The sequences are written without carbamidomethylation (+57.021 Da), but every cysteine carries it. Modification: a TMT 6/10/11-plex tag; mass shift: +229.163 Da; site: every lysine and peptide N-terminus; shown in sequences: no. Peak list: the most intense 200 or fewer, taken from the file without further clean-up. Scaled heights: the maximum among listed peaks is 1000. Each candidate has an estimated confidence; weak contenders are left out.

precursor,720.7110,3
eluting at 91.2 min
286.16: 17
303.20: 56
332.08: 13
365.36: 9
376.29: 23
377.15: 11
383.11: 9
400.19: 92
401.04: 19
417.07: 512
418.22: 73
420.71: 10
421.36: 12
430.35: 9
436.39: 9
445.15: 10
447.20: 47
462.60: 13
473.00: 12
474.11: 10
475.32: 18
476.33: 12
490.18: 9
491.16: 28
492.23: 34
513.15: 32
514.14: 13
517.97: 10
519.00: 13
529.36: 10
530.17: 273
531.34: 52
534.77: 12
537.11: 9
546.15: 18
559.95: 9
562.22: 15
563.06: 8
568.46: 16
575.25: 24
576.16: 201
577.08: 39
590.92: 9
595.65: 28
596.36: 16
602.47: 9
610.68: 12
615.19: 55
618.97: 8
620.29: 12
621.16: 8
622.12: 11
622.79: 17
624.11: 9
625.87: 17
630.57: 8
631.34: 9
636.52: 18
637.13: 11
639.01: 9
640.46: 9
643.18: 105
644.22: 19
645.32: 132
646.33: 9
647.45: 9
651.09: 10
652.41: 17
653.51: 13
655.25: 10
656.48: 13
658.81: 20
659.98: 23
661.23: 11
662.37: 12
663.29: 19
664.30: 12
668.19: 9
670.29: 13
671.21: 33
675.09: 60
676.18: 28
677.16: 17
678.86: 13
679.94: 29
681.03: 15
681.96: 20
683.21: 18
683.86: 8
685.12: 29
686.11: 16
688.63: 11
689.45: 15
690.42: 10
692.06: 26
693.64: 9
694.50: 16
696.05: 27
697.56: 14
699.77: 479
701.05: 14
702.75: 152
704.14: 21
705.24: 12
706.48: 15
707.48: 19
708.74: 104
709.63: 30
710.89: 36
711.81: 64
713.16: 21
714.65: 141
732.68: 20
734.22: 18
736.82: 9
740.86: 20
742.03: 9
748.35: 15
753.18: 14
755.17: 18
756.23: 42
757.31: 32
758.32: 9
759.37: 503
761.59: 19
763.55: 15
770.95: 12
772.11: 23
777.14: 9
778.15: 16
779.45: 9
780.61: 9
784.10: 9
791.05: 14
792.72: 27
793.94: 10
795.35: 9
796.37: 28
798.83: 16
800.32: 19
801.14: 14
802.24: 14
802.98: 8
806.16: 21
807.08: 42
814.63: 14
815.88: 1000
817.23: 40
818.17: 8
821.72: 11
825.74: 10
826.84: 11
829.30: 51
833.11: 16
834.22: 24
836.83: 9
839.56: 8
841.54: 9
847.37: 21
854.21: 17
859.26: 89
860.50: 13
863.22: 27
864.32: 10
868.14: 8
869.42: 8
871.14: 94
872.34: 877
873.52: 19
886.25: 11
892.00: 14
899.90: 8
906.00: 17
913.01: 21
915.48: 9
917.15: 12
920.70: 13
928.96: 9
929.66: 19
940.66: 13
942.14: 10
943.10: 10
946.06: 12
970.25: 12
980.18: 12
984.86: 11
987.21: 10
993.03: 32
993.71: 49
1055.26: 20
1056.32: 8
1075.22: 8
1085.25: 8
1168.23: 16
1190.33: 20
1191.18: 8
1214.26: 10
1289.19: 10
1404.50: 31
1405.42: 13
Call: NTMPSVSEDVDLLLNQR
Match probability: 98%
Runners-up: none
Molecular formula: C88[13C]4H155N24[15N]O32S | Precursor mass error: +0.8 ppm | Matched intensity: 55% | Taxon: Mus musculus | Precursor neutral mass: 2159.111 Da
Assignments: 417.07 = y(3), 530.17 = y(4), 643.18 = y(5), 756.23 = y(6), 792.72 = y(14)++, 576.16 = b(3), 859.26 = b(6), 595.65 = b(9)++, 645.32 = b(10)++, 1404.50 = b(11), 702.75 = b(11)++, 759.37 = b(12)++, 815.88 = b(13)++, 872.34 = b(14)++, 513.15 = y(4)-NH3, 714.65 = p-H2O+++, 418.22 = y(3) isotope, 514.14 = y(4)-NH3 isotope, 531.34 = y(4) isotope, 577.08 = b(3) isotope, 644.22 = y(5) isotope, 1405.42 = b(11) isotope

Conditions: The origin of the sample is Mus musculus. The protease used was trypsin. Fragmentation by CID. Fragment m/z values are accurate only to about 0.5.